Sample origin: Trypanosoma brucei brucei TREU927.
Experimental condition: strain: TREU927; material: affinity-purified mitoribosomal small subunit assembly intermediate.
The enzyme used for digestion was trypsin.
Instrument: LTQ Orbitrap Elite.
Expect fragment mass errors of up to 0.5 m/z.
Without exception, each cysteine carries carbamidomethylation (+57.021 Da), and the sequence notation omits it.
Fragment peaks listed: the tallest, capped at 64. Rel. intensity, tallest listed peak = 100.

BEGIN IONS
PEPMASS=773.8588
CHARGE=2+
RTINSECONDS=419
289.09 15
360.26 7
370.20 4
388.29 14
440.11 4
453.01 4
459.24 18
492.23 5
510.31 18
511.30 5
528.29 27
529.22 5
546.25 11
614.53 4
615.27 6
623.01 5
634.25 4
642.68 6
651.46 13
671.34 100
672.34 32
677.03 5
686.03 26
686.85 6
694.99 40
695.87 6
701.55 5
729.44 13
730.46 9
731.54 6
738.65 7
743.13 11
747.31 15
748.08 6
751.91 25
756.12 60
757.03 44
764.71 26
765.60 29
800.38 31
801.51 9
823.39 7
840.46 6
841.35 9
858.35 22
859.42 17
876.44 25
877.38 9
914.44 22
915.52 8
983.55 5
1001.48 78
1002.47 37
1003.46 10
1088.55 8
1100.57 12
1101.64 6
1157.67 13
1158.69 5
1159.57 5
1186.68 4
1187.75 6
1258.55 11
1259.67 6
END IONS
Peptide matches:
#1 ASSGSGVSNEPDAVNR 99%
Error: +0.7 ppm | Source protein: Uncharacterized protein (Tb05.1P6.850, Q57ZP1) | Protein's organism: Trypanosoma brucei | Neutral mass: 1545.703 Da | Order not fixed by the main ion series: A1-S2, P11-D12, N15-R16
Labelled peaks:
mz,ion
671.34,y6
1001.48,y9
694.99,y14^2
1002.47,y9+i
672.34,y6+i
800.38,y7
528.29,b7-H2O
686.03,y14-H2O^2
764.71,parent-H2O^2
876.44,b10
858.35,b10-H2O
914.44,y8
459.24,y4
289.09,y2
747.31,b9
388.29,y3
729.44,y15-H2O^2 or b9-H2O
1157.67,y11
651.46,y13^2
1100.57,y10
546.25,b7
1258.55,b14
877.38,b10+i
801.51,y7+i
1088.55,b12
915.52,y8+i
615.27,b8-H2O
1259.67,b14+i
1101.64,y10+i
492.23,y9-H2O^2
1158.69,y11+i
623.01,y12^2
983.55,y9-H2O
370.20,y3-H2O